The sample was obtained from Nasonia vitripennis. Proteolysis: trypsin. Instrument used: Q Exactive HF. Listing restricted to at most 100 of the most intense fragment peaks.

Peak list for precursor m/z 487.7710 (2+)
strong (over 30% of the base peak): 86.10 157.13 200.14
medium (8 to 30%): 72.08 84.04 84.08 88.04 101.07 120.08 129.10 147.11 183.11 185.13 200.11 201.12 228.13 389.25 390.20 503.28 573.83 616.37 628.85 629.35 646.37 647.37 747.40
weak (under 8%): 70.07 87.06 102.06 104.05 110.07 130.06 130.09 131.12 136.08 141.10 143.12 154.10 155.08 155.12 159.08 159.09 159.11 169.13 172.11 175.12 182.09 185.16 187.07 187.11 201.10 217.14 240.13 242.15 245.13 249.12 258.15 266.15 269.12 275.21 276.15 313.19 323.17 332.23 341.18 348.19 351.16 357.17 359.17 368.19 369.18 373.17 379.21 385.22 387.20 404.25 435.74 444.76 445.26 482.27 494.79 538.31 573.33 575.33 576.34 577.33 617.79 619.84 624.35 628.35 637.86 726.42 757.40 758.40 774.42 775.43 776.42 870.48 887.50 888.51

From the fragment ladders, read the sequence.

Precursor m/z = 487.7710, charge = 2+, neutral mass = 973.527 Da.

The y ladder begins at 19.018 (water plus a proton) and is read from the C-terminus:
y1 147.11: +128.09 = K
y2 276.15: +129.04 = E
y3 390.20: +114.05 = N
y4 503.28: +113.08 = L/I
y5 616.37: +113.09 = L/I
y6 747.40: +131.03 = M
Subtract the last y ion from the whole peptide (MH+): 227.13 = tentatively A + R, or L/I + N, or Q + V, order unknown

Take a proton (1.007) as the start and read the b series from the N-terminus:
b2 228.13: +227.12 = tentatively A + R, or L/I + N, or Q + V, order unknown
b3 359.17: +131.04 = M

Together the steps give [227.12 Da]MLLNEK, with each open stretch written as its mass. L = Leu or Ile.

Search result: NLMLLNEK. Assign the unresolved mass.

227.12: NL, 227.127 by calculation
Its calculated mass is 973.527 Da, and the precursor gives 973.527.

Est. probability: 99%
Peak assignments: 86.10 is immonium L/I, 200.14 is a2, 747.40 is y6, 129.10 is y1-18, 616.37 is y5, 228.13 is b2, 147.11 is y1, 84.04 is immonium E-18, 503.28 is y4, 390.20 is y3, 84.08 is immonium K-17, 104.05 is immonium M, 258.15 is y2-18, 130.09 is y1-17, 359.17 is b3, 276.15 is y2, 87.06 is a1, 373.17 is y3-17, 357.17 is int(LNE), 102.06 is immonium E
Likely also present: ALQASVLQAWGGKK (3+), giving 185.13 is b2, 275.21 is y2, 313.19 is b3, 332.23 is y3, 389.25 is y4, 575.33 is y5, 774.42 is y7, 887.50 is y8